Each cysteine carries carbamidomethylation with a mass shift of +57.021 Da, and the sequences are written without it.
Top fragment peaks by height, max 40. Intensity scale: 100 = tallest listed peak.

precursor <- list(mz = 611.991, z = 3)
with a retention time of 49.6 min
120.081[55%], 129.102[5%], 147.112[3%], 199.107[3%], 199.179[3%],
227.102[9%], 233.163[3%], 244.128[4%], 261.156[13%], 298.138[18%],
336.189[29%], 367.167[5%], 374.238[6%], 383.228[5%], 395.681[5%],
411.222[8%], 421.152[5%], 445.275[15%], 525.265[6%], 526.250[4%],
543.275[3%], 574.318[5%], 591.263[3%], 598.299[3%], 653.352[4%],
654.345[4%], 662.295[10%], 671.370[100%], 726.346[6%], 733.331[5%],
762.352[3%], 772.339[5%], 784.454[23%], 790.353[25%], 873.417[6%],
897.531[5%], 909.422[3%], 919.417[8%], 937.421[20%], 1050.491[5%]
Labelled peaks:
* 147.11 = y1 +K
* 261.16 = y2 +N
* 374.24 = y3 +L
* 445.28 = y4 +A
* 574.32 = y5 +E
* 671.37 = y6 +P
* 336.19 = y6^2
* 784.45 = y7 +I
* 897.53 = y8 +I
* 421.15 = b3 +W[Oxidation]AM[Oxidation]
* 591.26 = b5 +LG
* 662.30 = b6 +A
* 733.33 = b7 +A
* 790.35 = b8 +G
* 937.42 = b9 +F
* 129.10 = y1-18
* 244.13 = y2-17
* 654.35 = y6-17
* 598.30 = b6-64
* 772.34 = b8-18
* 873.42 = b9-64
* 919.42 = b9-18
* 762.35 = a8
* 909.42 = a9
* 199.11 = int. PE-28
* 227.10 = int. PE
* 298.14 = int. PEA
* 411.22 = int. IPEA
* 525.27 = int. PEALN
* 120.08 = imm. F
Candidate peptides:
#1 W[Oxidation]AM[Oxidation]LGAAGFIIPEALNK - 75%
Measured neutral mass: 1832.951 Da

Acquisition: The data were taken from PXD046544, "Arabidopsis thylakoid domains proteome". The biological material was derived from Arabidopsis thaliana. Sample conditions: strain: Col-0; genotype: wild type; material: thylakoid grana fraction. Proteolysis: trypsin. Fragment spectra were generated by HCD and measured on Q Exactive.